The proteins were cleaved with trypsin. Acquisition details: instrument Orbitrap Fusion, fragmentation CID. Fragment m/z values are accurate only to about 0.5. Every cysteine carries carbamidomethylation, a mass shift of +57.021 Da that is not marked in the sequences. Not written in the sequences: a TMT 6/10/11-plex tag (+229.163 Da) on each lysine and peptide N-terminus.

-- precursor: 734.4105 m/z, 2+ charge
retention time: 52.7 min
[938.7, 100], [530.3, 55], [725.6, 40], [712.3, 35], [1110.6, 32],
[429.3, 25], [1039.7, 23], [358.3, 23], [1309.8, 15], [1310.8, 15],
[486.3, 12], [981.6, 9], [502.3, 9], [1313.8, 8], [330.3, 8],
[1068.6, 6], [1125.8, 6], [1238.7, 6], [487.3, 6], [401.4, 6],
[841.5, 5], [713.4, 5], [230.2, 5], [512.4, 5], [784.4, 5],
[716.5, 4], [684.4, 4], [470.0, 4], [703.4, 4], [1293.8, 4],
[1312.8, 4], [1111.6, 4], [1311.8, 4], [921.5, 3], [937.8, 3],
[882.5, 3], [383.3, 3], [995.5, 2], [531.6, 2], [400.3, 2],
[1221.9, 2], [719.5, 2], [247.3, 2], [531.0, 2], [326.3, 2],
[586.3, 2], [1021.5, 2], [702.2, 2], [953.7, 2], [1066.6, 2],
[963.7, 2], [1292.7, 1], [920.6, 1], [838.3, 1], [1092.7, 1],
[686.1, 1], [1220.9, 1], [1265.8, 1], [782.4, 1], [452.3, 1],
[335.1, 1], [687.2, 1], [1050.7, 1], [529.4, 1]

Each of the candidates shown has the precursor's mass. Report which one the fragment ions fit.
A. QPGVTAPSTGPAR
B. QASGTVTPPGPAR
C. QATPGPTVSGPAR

(C)
Tally of matched b and y ions: 9 for A, 8 for B and 19 for C.

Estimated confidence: confident, 99%
Peak annotations:
- y(10), 938.7
- b(3), 530.3
- precursor-H2O^2, 725.6
- y(12), 1110.6
- b(2), 429.3
- y(11), 1039.7
- b(1), 358.3
- b(8), 981.6
- a(3), 502.3
- a(1), 330.3
- b(9), 1068.6
- b(10), 1125.8
- y(5), 487.3
- a(2), 401.4
- y(9), 841.5
- b(3)-H2O, 512.4
- y(8), 784.4
- b(5), 684.4
- y(10)^2, 470.0
- b(12), 1293.8
- y(12) 13C, 1111.6
- y(10)-NH3, 921.5
- b(7), 882.5
- y(4)-NH3, 383.3
- y(4), 400.3
- y(3)-NH3, 326.3